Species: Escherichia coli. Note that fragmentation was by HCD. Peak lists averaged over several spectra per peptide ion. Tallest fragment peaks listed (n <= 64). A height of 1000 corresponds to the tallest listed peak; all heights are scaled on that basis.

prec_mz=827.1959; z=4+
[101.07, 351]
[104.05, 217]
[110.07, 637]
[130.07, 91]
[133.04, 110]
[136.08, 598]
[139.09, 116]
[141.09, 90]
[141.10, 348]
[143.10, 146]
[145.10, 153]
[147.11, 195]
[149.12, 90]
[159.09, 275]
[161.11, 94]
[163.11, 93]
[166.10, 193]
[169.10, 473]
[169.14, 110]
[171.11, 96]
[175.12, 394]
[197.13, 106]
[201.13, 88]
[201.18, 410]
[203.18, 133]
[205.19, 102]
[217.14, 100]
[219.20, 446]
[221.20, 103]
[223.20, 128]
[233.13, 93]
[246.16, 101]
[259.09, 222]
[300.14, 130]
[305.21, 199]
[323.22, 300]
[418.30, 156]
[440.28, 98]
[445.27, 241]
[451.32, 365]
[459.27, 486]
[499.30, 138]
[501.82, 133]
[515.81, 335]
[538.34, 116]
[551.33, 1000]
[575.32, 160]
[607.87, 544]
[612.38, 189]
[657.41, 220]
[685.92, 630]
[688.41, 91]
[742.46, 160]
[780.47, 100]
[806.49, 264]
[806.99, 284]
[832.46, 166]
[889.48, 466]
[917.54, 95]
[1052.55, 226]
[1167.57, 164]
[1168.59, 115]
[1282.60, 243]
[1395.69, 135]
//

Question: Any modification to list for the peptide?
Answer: Yes, it carries an iTRAQ 8-plex tag on the N-terminus.

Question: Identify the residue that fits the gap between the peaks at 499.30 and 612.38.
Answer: Observed 113.08, residue mass 113.08, matched to leucine or isoleucine (L/I).

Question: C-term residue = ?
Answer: Arginine (R).

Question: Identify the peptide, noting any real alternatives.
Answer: [iTRAQ8plex]-GHLPAHIALVGLQPAMLDDYGGSLSELAR
How sure: confident, 99%

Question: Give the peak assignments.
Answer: 101.07 immonium Q, 104.05 immonium M, 110.07 immonium H, 136.08 immonium Y, 141.10 int PA-CO, 169.10 int PA, 171.11 int GL, 175.12 y1, 201.13 int SL, 246.16 y2, 300.14 int PAM, 305.21 intact tag, 459.27 b6++, 499.30 b2, 515.81 b7++, 551.33 b8++, 575.32 y5, 607.87 b9++, 612.38 b3, 657.41 b10++, 685.92 b11++, 688.41 y6, 742.46 b12++, 780.47 b5, 806.49 b13++, 806.99 b13++ iso1, 832.46 y8, 889.48 y9, 917.54 b6, 1052.55 y10, 1167.57 y11, 1168.59 y11 iso1, 1282.60 y12, 1395.69 y13

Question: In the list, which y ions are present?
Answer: y1, y2, y5, y6, y8, y9, y10, y11, y12 and y13.